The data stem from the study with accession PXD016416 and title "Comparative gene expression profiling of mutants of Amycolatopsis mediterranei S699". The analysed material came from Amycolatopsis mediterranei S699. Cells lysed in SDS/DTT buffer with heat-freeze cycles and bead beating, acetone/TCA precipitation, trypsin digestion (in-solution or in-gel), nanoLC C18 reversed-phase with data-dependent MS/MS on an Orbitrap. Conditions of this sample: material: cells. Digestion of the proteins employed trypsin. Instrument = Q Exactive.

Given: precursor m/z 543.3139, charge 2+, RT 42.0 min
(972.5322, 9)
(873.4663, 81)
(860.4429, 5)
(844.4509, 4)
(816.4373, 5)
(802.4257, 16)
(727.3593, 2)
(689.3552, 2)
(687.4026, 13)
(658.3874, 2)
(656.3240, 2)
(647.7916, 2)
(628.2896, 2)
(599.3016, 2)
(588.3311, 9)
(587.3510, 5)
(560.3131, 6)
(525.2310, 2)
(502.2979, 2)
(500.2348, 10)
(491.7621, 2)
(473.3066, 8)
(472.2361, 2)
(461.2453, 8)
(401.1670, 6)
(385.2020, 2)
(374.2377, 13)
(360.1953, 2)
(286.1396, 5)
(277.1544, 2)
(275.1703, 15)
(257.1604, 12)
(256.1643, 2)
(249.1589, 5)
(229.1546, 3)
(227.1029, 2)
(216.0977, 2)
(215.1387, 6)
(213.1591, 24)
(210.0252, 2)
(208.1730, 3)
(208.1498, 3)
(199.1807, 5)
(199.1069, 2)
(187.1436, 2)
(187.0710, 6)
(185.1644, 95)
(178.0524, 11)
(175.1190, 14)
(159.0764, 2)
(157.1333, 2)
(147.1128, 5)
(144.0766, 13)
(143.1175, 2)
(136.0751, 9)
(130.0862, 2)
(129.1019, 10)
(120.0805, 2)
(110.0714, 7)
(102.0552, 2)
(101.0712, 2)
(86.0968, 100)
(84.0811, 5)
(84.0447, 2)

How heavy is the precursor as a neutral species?
Evaluating 2 × (m/z − 1.00728) gives 1084.613 Da.

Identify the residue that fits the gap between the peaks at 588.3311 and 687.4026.
The observed gap, 99.0715, agrees with the residue mass of valine (V), 99.0684.

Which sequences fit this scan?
{"LVGEVDVVGAK": 0.99}

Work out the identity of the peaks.
y1 147.1128; y3 275.1703; y4 374.2377; y5 473.3066; y6 588.3311; y7 687.4026; y8 816.4373; y9 873.4663; y10 972.5322; b2 213.1591; y1-H2O 129.1019; y1-NH3 130.0862; y3-H2O 257.1604; a2 185.1644; internal GE-CO 159.0764; internal GE 187.0710; internal VVG 256.1643; internal VGE 286.1396; internal GEVD 401.1670; imm. E-H2O 84.0447; imm. K-NH3 84.0811; imm. L/I 86.0968; imm. E 102.0552

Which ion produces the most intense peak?
m/z 86.0968 = imm. L/I; the immonium ion of leucine or isoleucine.